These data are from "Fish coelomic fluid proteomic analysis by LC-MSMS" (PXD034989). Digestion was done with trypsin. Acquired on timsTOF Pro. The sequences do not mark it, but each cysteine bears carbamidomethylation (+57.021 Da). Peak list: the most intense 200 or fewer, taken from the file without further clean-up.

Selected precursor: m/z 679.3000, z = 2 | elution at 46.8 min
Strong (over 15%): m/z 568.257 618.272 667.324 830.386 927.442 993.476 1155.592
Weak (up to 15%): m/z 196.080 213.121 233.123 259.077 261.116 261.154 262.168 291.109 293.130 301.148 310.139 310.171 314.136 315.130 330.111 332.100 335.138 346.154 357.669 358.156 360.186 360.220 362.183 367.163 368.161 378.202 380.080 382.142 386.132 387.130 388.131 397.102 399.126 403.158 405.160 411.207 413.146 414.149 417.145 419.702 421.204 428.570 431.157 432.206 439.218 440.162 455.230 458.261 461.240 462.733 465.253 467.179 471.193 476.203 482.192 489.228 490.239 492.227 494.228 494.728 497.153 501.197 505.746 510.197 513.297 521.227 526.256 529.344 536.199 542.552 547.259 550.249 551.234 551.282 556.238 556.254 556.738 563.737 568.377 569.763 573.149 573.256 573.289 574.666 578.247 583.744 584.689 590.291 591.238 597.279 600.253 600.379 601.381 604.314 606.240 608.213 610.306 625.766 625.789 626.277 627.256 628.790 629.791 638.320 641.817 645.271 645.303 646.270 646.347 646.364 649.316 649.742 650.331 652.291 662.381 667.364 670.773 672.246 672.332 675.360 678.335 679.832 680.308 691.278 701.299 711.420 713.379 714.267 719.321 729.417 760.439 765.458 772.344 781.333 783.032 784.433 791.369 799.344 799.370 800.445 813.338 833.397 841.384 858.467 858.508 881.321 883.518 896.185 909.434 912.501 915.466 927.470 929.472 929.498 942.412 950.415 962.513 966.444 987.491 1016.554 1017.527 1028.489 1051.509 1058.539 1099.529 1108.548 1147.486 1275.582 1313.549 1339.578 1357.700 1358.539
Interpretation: [Gln->pyro-Glu]-QM[Oxidation]ATPYVEEYK
Match probability: 99%
Modified residues: cyclisation to pyroglutamate on the N-terminus and oxidation on M2
Molecular formula: C61H88N12O21S
Theoretical neutral mass: 1356.5908 Da
Bond coverage: 8 of 10
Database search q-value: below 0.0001
Order taken from the database: Q1-M2, Y10-K11
Peak identities:
- y2, 310.17
- y3, 439.22
- y4, 568.26
- y5, 667.32
- y6, 830.39
- y7, 927.44
- y8, 1028.49
- y9, 1099.53
- b2, 259.08
- b3, 330.11
- b4, 431.16
- b6, 691.28
- y3-H2O, 421.20
- y4-H2O, 550.25
- y4-NH3, 551.23
- y5-H2O, 649.32
- y7-H2O, 909.43
- y8-H2O++, 505.75
- b4-CH4SO, 367.16
- b4-H2O, 413.15
- b5-H2O, 510.20
- b7-H2O, 772.34
- b10-CH4SO, 1147.49
- internal VEE, 358.16
- internal TPYV, 461.24
- internal PYVEE, 618.27
- internal PYVEEY, 781.33
- b4-H2O iso1, 414.15